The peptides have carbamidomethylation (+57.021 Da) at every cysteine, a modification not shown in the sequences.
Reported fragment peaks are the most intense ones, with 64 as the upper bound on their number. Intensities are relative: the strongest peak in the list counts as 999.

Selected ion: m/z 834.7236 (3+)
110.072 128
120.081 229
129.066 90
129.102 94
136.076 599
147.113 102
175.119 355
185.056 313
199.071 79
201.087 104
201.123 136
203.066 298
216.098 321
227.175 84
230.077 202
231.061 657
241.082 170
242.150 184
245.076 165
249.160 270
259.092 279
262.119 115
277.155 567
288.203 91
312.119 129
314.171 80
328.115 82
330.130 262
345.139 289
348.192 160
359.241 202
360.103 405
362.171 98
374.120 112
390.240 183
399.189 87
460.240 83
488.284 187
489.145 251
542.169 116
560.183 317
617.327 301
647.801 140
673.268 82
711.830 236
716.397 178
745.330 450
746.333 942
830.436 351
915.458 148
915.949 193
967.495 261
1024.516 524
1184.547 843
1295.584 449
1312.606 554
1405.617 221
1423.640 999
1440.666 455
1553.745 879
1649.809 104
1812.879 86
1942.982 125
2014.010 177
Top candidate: DDEEALYLLQQCGHNVEEALR
How sure: firm
Modifications: only the fixed ones
Monoisotopic mass: 2501.1493 Da
Explained intensity: 76%
From protein: Mesoderm induction early response protein 1 (LOC118265139, A0A2H1VD72)
Location: 221-241
Measured neutral mass: 2501.149 Da
Order not shown by the fragments: Y7-L8
Fragment ions:
- y12-NH3, 1423.640
- y13, 1553.745
- y10, 1184.547
- b2, 231.061
- imm Y, 136.076
- int(LY), 277.155
- y11, 1312.606
- y9, 1024.516
- y12, 1440.666
- y11-NH3, 1295.584
- b3, 360.103
- y1, 175.119
- y7, 830.436
- b5, 560.183
- y5, 617.327
- a2, 203.066
- int(EE), 259.092
- int(LY-CO), 249.160
- int(EEA), 330.130
- y8, 967.495
- b4, 489.145
- y12-H2O²⁺, 711.830
- y3, 359.241
- y4, 488.284
- int(LQ), 242.150
- int(LYL), 390.240
- y6, 716.397
- y17, 2014.010
- int(EE-H2O), 241.082
- int(DE), 245.076
- int(ALY), 348.192
- y15²⁺, 915.458
- y11-H2O²⁺, 647.801
- int(EEA-H2O), 312.119
- imm H, 110.072
- y16, 1942.982
- b5-H2O, 542.169
- int(DEE), 374.120
- y14-NH3, 1649.809
- int(EA), 201.087
- y2, 288.203
- y15-NH3, 1812.879
- int(LL), 227.175
- b6, 673.268
- int(EAL), 314.171

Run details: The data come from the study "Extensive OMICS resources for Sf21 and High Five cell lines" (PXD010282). Organisms in this study: Spodoptera frugiperda and Trichoplusia ni. Experimental condition: strain: Sf21; material: cells; extract: tryptic peptides, high pH reversed-phase prefractionated; method: MaxQuant Andromeda peak list, HCD FTMS. Protease for the digest: trypsin. Note that fragments of known charge are reported as if singly charged.